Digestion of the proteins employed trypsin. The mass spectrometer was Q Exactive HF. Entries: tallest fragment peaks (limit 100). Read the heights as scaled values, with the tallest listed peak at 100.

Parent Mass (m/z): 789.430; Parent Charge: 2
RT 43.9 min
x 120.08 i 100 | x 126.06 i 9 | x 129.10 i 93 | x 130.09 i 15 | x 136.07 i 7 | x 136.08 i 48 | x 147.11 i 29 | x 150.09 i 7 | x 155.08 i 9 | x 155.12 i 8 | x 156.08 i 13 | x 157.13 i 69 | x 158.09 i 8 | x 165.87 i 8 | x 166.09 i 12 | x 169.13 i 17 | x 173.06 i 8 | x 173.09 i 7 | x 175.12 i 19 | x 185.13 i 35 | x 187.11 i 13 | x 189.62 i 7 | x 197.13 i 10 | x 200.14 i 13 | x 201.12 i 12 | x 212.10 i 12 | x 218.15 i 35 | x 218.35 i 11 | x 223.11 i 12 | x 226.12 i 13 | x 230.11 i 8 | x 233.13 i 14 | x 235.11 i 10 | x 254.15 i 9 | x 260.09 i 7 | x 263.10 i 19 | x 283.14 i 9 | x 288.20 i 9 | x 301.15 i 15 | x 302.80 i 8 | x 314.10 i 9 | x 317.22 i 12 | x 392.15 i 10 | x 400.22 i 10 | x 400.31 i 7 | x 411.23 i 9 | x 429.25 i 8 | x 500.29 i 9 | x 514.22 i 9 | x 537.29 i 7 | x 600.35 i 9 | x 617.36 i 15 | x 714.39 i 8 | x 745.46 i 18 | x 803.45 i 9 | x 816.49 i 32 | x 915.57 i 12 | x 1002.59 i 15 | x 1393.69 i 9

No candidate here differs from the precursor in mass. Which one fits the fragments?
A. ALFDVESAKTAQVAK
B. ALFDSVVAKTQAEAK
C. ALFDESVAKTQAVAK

(C)

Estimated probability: 99%
What each peak is: 120.08 imm. F, 129.10 y1-H2O, 130.09 y1-NH3, 147.11 y1, 157.13 a2, 185.13 b2, 187.11 int. SV, 200.14 y2-H2O, 201.12 y2-NH3, 212.10 int. TQ-H2O, 218.15 y2, 230.11 int. TQ, 235.11 int. FD-CO, 263.10 int. FD, 283.14 int. TQA-H2O, 301.15 int. TQA, 317.22 y3, 392.15 int. FDE, 400.22 int. TQAV, 429.25 int. AKTQ, 617.36 y6, 745.46 y7, 816.49 y8, 915.57 y9, 1002.59 y10